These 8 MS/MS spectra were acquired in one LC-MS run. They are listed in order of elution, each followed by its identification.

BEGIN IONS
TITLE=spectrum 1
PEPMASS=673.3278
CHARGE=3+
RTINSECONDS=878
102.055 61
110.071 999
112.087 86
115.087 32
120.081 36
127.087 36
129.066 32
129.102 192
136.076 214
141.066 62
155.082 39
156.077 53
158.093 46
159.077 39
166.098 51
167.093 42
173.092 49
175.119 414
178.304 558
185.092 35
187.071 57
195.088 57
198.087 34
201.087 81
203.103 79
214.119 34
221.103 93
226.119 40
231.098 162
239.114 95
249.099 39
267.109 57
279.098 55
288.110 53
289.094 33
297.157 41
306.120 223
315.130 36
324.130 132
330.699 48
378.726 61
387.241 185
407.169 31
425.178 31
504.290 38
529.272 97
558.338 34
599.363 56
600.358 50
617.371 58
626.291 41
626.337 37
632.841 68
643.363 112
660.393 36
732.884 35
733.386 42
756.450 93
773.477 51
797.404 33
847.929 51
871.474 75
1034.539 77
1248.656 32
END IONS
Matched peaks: imm(E) (102.06), imm(H) (110.07), imm(R-NH3) (112.09), imm(Y) (136.08), y1-NH3 (158.09), a2 (159.08), int(EA-CO) (173.09), y1 (175.12), b2 (187.07), int(EA) (201.09), int(TE-CO) (203.10), int(GGV) (214.12), int(HT-H2O) (221.10), int(TE) (231.10), int(HT) (239.11), int(EH-H2O) (249.10), int(EH) (267.11), int(YD) (279.10), b3-H2O (306.12), int(AEGG) (315.13), b3 (324.13), y5²⁺ (330.70), y6-NH3²⁺ (378.73), y6²⁺ (387.24), b4-H2O (407.17), b4 (425.18), y11²⁺ (632.84), y5-NH3 (643.36), y5 (660.39), y13²⁺ (732.88), y13²⁺+i (733.39), y6-NH3 (756.45), y6 (773.48), y14²⁺ (797.40), y15²⁺ (847.93), y7-NH3 (871.47), y8-NH3 (1034.54)
Proposed sequence: GEHTEAEGGVYDISNKRR (high, 90%)
Precursor mass error: +0.1 ppm
Observed mass: 2016.962 Da

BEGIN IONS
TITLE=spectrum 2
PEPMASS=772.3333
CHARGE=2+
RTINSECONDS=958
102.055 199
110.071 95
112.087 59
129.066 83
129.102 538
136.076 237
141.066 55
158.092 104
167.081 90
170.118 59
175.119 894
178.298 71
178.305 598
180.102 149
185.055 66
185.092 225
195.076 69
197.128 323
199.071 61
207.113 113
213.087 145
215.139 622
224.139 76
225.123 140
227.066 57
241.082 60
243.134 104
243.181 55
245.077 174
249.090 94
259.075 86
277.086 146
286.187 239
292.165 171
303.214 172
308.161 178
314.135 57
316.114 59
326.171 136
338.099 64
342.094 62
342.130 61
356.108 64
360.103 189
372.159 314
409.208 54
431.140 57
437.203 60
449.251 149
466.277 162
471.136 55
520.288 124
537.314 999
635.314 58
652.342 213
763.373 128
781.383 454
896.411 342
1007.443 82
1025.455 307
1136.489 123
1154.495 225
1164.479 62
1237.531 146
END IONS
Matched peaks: a1 (102.06), imm(R-NH3) (112.09), imm(Y) (136.08), y1-NH3 (158.09), y1 (175.12), a2 (215.14), b2-H2O (225.12), int(ED-H2O) (227.07), b2 (243.13), int(ED) (245.08), int(M[+15.9949]E-CO) (249.09), int(M[+15.9949]E-H2O) (259.08), int(M[+15.9949]E) (277.09), y2-NH3 (286.19), int(YK) (292.17), y2 (303.21), int(EDA) (316.11), b3-CH4SO (326.17), int(DED-H2O) (342.09), int(DED) (360.10), b3-H2O (372.16), int(DEDA) (431.14), y3-NH3 (449.25), y3 (466.28), y4-NH3 (520.29), y4 (537.31), y5-NH3 (635.31), y5 (652.34), y6-H2O (763.37), y6 (781.38), y7 (896.41), y8-H2O (1007.44), y8 (1025.46), y9-H2O (1136.49), y9 (1154.50), y10-CH4SO (1237.53)
Proposed sequence: ELM[+15.9949]EEDEDAYKR (very high, 99%)
Precursor mass error: +0.8 ppm
Observed mass: 1542.652 Da

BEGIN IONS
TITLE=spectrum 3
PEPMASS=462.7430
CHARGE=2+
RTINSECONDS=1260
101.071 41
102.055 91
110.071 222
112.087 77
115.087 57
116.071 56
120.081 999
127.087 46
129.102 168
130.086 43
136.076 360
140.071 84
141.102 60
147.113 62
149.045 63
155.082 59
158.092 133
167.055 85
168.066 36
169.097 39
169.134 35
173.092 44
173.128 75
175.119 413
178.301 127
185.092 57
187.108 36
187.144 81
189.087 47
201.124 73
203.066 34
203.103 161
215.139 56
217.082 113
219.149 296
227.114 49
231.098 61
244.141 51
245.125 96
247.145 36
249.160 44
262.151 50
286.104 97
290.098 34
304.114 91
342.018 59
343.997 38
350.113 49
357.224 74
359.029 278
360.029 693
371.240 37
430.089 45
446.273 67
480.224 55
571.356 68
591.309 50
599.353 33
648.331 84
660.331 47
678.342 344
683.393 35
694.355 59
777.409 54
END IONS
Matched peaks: imm(E) (102.06), imm(R-NH3) (112.09), imm(F) (120.08), y1-NH3 (158.09), y1 (175.12), a2 (219.15), y2-H2O (244.14), y2-NH3 (245.13), b2 (247.15), y2 (262.15), int(SES-H2O) (286.10), int(SES) (304.11), y3-H2O (357.22), y5 (591.31), y6-H2O (660.33), y6 (678.34), y7 (777.41)
Proposed sequence: FVSESLSR (very high, 98%)
Precursor mass error: +0.2 ppm
Observed mass: 923.471 Da

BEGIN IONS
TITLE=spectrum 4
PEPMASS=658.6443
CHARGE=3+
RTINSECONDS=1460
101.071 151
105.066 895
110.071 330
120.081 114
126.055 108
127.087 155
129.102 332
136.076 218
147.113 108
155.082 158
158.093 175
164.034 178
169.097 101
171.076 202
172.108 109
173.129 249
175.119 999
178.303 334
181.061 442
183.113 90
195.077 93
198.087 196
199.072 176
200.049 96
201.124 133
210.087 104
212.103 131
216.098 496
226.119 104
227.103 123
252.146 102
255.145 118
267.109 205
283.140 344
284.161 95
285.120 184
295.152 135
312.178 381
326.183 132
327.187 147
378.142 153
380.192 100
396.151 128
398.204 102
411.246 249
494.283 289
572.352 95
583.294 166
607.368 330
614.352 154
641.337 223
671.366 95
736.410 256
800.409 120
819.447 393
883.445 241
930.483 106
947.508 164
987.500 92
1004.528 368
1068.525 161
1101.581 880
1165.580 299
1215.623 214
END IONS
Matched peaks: imm(Q) (101.07), imm(H) (110.07), y1-NH3 (158.09), y1 (175.12), b2-H2O (198.09), b2-NH3 (199.07), b2 (216.10), int(PGQ) (283.14), y2-NH3 (295.15), y2 (312.18), y3 (411.25), y4-CH4SO (494.28), y5-CH4SO (607.37), y5 (671.37), y6-CH4SO (736.41), y6 (800.41), y7-CH4SO (883.45), y9-CH4SO (1068.53), y10-CH4SO (1165.58)
Proposed sequence: SQGGTSLNPGQM[+15.9949]ELM[+15.9949]VHR (high, 90%)
Precursor mass error: +0.8 ppm
Observed mass: 1972.911 Da

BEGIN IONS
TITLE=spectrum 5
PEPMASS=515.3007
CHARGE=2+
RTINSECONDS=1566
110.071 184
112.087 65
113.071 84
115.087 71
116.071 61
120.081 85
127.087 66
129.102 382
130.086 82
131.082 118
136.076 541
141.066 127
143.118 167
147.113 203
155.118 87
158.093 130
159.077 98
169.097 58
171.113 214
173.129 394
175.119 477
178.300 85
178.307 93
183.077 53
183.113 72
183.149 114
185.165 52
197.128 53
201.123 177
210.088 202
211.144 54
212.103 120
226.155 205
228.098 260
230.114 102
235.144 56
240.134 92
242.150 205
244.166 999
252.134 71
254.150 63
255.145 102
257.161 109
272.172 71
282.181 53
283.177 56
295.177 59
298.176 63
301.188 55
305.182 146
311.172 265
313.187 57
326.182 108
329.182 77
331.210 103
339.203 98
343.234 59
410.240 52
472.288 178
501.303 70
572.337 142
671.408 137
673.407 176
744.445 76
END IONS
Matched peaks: y1-H2O (129.10), y1-NH3 (130.09), a2 (131.08), b2-H2O (141.07), y1 (147.11), b2 (159.08), int(AAS-H2O) (212.10), y2-H2O (226.16), b3-H2O (228.10), int(AAS) (230.11), y5-H2O²⁺ (242.15), y2 (244.17), int(VAAS) (329.18), y3 (343.23), y5 (501.30), y6 (572.34), y7 (671.41)
Proposed sequence: GTSIVAASVPK (very high, 99%)
Precursor mass error: +0.2 ppm
Observed mass: 1028.587 Da

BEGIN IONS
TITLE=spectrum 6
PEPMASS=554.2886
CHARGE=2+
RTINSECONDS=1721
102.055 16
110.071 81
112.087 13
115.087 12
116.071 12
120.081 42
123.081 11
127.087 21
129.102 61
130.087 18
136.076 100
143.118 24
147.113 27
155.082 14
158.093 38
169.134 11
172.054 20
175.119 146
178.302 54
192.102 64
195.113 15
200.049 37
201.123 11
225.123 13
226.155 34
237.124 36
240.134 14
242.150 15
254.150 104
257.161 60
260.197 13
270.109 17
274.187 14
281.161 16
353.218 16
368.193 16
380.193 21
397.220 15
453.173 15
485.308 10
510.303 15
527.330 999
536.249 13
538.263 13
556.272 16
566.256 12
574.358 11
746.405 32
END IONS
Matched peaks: y1-H2O (129.10), y1-NH3 (130.09), imm(Y) (136.08), y1 (147.11), a2 (237.12), y2 (260.20), y6 (574.36), y8 (746.41)
Proposed sequence: YTPGDGGSLLK (high, 90%)
Precursor mass error: +1.7 ppm
Observed mass: 1106.563 Da

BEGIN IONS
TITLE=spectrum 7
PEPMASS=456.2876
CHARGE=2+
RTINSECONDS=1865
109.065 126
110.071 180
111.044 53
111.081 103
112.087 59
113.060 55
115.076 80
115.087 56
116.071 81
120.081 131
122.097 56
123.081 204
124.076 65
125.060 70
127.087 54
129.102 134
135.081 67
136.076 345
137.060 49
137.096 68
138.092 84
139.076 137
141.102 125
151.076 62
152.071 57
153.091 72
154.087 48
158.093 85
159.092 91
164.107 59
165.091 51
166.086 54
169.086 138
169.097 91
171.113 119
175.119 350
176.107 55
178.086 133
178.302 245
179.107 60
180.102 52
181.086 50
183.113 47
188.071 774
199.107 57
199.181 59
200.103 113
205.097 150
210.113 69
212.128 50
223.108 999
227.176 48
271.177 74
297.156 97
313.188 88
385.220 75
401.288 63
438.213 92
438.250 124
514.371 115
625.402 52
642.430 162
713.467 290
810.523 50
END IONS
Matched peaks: imm(R-NH3) (112.09), y1-NH3 (158.09), a2 (171.11), y1 (175.12), b2 (199.11), y2-NH3 (271.18), y3 (401.29), y4 (514.37), y5-NH3 (625.40), y5 (642.43), y6 (713.47), y7 (810.52)
Proposed sequence: TPAQILIR (very high, 99%)
Precursor mass error: +0.7 ppm
Observed mass: 910.561 Da

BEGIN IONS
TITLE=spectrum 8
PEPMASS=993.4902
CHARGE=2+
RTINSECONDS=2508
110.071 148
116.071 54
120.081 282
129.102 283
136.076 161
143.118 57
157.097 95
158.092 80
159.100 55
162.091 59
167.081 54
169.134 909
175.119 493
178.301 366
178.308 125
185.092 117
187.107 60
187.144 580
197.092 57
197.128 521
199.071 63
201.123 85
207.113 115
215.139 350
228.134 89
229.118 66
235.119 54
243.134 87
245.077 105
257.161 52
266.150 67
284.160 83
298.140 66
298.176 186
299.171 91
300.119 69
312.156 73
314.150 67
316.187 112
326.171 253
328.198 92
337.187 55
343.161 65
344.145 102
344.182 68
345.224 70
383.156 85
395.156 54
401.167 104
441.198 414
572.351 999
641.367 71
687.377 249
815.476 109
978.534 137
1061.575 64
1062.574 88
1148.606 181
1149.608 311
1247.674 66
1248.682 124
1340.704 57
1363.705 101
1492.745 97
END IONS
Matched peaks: imm(F) (120.08), imm(Y) (136.08), y1-NH3 (158.09), y1 (175.12), a2 (207.11), int(GGI) (228.13), y2-NH3 (257.16), int(SPV-H2O) (266.15), int(SPV) (284.16), int(GGIA) (299.17), b3-H2O (314.15), int(PVE) (326.17), y3-NH3 (328.20), int(DGGI) (343.16), int(VED) (344.15), y3 (345.22), int(PVED) (441.20), y6 (572.35), y7 (687.38), y8 (815.48), y9 (978.53), y10-CH4SO (1061.58), y11-CH4SO (1148.61), y12-CH4SO (1247.67)
Proposed sequence: FSPVEDVSM[+15.9949]YKDGGIAVR (high, 90%)
Precursor mass error: +4.7 ppm
Observed mass: 1984.966 Da

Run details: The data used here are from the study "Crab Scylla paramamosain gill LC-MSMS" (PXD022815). The sample was prepared from Scylla paramamosain. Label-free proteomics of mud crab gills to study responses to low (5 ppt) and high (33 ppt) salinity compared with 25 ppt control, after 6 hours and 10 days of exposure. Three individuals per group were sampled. Digestion protease: trypsin. The instrument in this experiment was Orbitrap Fusion Lumos; ions were fragmented by HCD.